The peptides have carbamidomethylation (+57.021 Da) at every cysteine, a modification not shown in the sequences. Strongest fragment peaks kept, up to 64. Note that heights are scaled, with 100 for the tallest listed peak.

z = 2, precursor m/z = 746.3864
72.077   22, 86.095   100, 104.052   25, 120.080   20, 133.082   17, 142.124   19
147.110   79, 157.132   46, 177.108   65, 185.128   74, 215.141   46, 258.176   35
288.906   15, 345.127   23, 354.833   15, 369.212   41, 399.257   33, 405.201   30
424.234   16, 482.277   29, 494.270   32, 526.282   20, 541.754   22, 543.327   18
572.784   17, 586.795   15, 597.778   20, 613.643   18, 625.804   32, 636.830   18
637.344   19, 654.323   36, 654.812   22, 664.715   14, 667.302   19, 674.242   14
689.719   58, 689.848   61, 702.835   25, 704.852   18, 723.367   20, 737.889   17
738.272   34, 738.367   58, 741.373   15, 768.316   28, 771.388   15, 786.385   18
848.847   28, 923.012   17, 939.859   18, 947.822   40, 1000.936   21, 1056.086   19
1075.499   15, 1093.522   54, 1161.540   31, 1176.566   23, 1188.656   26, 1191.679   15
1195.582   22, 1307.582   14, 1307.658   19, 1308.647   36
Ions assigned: 147.110 (y(1)) | 494.270 (y(4)) | 1093.522 (y(9)) | 597.778 (y(10)^2+) | 1307.658 (y(11)) | 654.323 (y(11)^2+) | 689.848 (y(12)^2+) | 185.128 (b(2)) | 399.257 (b(4)) | 1075.499 (y(9)-H2O) | 1176.566 (y(10)-H2O) | 157.132 (a(2)) | 737.889 (p-NH3^2+) | 86.095 (immonium L/I) | 120.080 (immonium F)
Sequence: LALTTAEYLAFEK, carrying a sodium ion in place of a proton (+21.982 Da) at an undetermined site (0.90)
Protein: A-type ATP synthase subunit B (atpB, I3R1D2) | Species: Haloferax mediterranei | Measured neutral mass: 1490.758 Da

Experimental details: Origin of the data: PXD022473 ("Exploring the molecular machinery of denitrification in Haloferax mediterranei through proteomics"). The analysed material came from Haloferax mediterranei ATCC 33500. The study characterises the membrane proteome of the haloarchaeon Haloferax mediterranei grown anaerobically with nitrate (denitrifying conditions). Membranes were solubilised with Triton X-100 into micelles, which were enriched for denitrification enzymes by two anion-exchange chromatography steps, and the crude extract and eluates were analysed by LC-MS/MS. Recorded for this sample: strain: R-4 (ATCC 33500); material: membrane fraction (detergent micelles); genotype: wild type; treatment: anaerobic with 50 mM nitrate (denitrifying); time: 6 days anaerobic incubation; medium: 20% salt water with 0.5% yeast extract; extract: Triton X-100 solubilised membrane proteins; method: reversed-phase peptide LC, positive ESI QTOF, Auto MS/MS. Enzyme used for proteolysis: trypsin. Fragmentation by CID.